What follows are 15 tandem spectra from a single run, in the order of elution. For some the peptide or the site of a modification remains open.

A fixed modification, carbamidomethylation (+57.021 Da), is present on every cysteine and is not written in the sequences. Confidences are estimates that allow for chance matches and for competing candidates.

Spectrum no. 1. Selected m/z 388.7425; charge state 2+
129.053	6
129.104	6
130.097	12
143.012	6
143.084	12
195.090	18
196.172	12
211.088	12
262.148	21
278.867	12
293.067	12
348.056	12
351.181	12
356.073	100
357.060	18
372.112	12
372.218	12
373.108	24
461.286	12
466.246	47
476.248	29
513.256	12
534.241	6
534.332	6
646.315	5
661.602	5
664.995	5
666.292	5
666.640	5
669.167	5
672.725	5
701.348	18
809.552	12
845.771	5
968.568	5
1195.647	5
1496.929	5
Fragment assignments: no ion series assigned
Possible identities: unknown

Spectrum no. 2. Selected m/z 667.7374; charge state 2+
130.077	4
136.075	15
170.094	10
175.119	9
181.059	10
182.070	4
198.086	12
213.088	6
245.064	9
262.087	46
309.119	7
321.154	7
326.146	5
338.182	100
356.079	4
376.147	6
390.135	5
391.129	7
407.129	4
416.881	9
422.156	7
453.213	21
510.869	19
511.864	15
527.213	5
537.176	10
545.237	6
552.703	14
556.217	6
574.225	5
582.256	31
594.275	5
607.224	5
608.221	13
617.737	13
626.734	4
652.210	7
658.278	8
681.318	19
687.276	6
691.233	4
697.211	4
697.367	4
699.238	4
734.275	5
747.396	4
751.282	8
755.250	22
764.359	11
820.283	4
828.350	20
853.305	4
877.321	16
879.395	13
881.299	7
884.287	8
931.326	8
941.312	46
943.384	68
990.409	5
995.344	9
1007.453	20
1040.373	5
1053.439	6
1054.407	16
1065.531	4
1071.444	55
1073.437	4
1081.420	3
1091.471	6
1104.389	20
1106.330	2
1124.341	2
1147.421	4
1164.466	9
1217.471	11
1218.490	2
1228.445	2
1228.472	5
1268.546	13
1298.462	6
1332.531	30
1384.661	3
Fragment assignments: no ion series assigned
Possible identities: unknown

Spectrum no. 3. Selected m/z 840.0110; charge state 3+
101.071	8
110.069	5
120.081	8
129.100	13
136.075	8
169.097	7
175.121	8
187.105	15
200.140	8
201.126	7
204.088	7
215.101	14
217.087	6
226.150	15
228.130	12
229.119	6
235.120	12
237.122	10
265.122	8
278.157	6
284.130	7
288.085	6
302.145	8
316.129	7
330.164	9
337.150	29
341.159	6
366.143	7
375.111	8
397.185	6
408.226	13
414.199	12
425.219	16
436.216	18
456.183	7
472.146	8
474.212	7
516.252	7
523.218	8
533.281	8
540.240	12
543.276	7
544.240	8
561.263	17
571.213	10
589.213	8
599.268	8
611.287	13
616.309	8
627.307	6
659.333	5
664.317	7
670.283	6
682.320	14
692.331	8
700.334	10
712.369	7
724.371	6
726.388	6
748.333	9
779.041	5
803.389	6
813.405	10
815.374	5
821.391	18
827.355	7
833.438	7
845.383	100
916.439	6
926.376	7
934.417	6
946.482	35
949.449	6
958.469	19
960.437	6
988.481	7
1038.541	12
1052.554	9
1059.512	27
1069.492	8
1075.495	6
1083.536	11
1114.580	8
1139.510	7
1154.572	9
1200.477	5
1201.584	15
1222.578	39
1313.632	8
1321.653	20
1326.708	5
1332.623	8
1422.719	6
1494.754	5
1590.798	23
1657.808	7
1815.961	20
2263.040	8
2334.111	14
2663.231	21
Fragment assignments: no ion series assigned
Possible identities: not identified

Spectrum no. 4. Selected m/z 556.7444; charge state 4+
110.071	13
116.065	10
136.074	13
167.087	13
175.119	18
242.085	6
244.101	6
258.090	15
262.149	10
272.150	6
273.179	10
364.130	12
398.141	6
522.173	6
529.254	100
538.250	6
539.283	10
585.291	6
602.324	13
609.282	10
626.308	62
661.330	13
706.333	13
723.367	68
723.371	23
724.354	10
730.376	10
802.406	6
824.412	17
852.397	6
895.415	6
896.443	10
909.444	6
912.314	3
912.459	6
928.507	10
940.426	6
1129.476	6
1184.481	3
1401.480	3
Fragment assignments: no ion series assigned
Possible identities: unidentified

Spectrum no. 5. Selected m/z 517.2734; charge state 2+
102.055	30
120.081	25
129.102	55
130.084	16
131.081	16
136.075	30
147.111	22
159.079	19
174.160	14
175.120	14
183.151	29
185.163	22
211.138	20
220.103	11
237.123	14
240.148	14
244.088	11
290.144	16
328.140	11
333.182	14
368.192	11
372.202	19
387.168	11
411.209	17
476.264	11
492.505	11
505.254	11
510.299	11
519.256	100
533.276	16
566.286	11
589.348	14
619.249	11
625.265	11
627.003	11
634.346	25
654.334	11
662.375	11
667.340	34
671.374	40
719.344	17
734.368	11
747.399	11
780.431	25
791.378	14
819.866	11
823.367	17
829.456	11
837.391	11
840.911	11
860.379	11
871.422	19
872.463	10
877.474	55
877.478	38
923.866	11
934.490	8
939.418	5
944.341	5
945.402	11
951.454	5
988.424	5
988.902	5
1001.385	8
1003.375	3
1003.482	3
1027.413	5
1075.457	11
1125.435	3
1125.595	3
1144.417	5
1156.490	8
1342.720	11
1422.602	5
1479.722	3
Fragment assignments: no ion series assigned
Possible identities: unassigned

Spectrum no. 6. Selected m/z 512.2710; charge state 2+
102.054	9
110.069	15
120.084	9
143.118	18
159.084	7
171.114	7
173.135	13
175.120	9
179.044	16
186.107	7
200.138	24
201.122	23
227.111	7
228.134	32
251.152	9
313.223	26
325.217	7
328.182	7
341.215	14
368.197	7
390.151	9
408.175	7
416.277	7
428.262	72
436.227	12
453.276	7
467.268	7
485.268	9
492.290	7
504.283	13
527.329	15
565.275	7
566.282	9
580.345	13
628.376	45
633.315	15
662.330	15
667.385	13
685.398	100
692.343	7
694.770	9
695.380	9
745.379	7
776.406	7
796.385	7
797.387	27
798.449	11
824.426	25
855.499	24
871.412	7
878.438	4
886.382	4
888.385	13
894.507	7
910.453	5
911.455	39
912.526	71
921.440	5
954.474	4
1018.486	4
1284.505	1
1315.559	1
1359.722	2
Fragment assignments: no ion series assigned
Possible identities: unidentified

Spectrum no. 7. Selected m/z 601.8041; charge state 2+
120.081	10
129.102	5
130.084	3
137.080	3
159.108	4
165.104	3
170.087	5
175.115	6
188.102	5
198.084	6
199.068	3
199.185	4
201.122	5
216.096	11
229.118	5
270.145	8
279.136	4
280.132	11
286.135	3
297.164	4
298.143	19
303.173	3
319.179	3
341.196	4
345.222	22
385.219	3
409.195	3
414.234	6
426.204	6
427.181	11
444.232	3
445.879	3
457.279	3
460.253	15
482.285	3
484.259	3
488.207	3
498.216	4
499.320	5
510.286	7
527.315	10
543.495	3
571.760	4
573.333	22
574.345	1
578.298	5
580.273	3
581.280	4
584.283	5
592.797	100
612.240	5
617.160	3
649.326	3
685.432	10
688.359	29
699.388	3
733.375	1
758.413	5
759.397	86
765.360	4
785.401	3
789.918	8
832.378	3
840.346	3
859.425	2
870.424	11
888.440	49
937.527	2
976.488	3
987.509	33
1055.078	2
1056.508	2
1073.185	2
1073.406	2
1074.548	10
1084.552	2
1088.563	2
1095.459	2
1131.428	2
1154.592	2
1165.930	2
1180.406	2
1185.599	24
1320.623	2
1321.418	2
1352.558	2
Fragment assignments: 592.797 precursor-H2O^2; 759.397 y7; 987.509 y9; 688.359 y6; 216.096 b2; 427.181 b4-NH3; 1074.548 y10; 175.115 y1; 198.084 b2-H2O; 426.204 b4-H2O; 229.118 int LD; 188.102 a2; 201.122 int SL; 498.216 b5-NH3; 199.068 b2-NH3
Possible identities:
1) QSLDAALEEAR | 0.50

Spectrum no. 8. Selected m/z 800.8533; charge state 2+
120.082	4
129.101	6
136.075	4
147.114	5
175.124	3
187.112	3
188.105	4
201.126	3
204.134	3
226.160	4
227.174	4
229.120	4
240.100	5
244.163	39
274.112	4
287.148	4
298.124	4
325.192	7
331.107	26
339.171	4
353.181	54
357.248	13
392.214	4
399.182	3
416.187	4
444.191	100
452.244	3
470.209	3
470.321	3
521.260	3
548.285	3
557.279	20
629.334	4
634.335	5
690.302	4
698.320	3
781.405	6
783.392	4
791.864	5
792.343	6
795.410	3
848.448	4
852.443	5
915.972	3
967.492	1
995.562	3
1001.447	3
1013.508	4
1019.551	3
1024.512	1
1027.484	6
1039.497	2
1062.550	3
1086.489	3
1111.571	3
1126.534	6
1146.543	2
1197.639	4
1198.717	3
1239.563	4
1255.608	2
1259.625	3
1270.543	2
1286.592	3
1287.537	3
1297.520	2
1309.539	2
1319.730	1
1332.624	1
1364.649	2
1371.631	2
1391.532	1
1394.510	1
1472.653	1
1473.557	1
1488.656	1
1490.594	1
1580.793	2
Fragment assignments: 781.405 y7; 129.101 y1-H2O; 792.343 precursor-NH3^2; 1126.534 y10; 852.443 y8; 147.114 y1; 634.335 y6; 392.214 y4; 287.148 a2; 120.082 imm(F); 298.124 b2-NH3; 201.126 y2-NH3; 521.260 y5; 1472.653 y12
Possible identities:
1) QWCNCAFLESSAK | 0.90
Chemical formula: C68H101N19O22S2
Theoretical neutral mass: 1599.6810 Da
Protein: Ras-related protein Rap-1A (RAP1A, P62834)

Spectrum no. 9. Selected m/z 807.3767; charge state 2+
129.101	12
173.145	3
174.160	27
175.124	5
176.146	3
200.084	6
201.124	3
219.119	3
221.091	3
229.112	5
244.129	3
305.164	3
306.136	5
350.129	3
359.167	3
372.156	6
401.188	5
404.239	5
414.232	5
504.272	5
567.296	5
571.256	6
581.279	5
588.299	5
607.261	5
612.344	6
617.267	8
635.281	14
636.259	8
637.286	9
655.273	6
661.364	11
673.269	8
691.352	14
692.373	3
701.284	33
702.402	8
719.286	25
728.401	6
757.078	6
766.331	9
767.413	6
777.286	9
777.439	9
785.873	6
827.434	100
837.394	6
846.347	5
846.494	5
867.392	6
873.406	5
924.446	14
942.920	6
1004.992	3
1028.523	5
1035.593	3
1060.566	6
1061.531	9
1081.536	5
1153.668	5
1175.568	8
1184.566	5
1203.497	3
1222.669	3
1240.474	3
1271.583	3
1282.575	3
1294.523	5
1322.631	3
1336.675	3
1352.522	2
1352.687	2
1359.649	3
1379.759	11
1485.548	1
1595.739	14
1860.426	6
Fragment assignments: 924.446 y8; 673.269 b6-NH3; 837.394 y7; 504.272 y4; 221.091 b2; 1322.631 y11
Possible identities:
1) GYAFNHSADFETVR | 0.45

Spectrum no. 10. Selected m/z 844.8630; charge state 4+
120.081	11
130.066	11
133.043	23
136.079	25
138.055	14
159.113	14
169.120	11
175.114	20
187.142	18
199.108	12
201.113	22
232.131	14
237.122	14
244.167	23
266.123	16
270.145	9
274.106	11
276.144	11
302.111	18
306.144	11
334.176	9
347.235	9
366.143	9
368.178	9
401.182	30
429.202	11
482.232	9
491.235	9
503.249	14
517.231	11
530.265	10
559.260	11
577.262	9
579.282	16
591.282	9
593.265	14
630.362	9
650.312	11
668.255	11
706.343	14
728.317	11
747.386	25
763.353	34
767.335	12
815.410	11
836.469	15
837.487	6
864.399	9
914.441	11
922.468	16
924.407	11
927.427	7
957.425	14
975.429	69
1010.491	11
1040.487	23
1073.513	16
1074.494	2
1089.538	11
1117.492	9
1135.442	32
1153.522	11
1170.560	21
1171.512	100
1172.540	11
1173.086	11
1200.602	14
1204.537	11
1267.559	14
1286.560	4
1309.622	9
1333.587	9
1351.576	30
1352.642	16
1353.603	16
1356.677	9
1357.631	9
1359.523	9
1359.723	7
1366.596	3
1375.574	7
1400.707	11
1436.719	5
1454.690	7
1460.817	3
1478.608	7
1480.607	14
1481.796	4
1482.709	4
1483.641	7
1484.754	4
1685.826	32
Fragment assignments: no ion series assigned
Possible identities: no peptide assigned

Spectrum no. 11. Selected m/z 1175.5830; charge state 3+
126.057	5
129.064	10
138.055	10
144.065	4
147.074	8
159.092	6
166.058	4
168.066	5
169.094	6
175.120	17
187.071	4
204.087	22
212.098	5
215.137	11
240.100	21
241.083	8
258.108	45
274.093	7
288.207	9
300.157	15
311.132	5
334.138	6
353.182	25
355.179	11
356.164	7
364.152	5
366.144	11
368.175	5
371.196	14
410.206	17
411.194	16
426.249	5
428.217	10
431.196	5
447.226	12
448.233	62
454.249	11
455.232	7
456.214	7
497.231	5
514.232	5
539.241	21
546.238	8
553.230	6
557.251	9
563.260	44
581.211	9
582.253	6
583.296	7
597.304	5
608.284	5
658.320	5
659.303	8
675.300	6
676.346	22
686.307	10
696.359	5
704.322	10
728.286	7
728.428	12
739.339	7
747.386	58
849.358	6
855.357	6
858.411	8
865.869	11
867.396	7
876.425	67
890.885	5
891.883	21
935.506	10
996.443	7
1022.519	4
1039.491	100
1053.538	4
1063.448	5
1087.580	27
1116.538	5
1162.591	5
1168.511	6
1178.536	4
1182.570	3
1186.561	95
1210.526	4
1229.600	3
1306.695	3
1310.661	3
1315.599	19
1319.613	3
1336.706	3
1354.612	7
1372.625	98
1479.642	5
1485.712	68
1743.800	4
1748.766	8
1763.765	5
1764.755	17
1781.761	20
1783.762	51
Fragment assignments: no ion series assigned
Possible identities: none found

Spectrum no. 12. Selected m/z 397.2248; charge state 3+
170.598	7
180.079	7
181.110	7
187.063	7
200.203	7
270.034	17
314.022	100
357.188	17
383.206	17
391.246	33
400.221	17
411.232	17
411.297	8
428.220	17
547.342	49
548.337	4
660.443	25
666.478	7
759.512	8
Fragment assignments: no ion series assigned
Possible identities: unassigned

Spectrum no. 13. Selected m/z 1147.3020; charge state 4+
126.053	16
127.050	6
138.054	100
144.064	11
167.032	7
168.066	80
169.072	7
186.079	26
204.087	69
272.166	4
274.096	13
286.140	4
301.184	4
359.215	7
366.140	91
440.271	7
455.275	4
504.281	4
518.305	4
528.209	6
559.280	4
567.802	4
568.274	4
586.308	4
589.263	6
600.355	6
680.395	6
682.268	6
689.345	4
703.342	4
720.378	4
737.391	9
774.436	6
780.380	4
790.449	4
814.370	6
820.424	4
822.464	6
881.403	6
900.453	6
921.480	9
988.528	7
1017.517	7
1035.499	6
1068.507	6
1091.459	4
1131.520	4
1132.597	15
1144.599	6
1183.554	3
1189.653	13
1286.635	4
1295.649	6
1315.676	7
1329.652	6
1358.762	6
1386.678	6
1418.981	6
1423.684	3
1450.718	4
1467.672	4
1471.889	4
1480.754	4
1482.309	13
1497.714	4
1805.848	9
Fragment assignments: no ion series assigned
Possible identities: no confident match

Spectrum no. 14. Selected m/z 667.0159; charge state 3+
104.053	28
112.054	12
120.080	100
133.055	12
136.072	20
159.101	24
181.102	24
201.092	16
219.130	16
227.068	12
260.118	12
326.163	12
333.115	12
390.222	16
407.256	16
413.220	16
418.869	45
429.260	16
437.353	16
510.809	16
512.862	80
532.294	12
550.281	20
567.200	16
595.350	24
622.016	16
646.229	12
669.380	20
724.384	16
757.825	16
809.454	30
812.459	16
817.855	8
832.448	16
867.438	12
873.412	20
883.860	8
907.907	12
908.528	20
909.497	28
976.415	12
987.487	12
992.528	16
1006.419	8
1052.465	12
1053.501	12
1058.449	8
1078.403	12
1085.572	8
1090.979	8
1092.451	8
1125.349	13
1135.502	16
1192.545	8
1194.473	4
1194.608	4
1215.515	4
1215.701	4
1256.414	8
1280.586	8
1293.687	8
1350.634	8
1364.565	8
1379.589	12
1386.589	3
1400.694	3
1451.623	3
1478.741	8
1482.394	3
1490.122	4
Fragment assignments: no ion series assigned
Possible identities: not identified

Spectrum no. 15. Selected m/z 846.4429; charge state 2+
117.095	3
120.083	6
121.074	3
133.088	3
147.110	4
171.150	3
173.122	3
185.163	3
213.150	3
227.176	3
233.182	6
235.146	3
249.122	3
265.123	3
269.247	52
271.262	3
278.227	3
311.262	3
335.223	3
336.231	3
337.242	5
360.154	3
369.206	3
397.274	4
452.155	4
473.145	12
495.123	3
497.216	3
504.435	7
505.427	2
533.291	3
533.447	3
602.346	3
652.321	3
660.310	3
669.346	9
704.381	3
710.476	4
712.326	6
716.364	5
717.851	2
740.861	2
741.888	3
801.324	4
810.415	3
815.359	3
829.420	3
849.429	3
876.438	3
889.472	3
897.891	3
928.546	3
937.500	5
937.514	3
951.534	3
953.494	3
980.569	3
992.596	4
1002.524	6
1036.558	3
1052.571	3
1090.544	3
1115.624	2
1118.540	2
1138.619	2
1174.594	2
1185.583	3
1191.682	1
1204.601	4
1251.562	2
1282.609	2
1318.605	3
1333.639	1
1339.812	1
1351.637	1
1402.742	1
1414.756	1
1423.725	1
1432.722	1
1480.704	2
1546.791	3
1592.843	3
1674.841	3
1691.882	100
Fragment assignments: no ion series assigned
Possible identities: no peptide assigned

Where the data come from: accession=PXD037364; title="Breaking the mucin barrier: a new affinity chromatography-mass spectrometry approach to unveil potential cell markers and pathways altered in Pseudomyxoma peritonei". Species in the dataset: Homo sapiens and Trypanosoma cruzi cruzi. The proteins had been digested by trypsin. Analysis was carried out on TripleTOF 6600.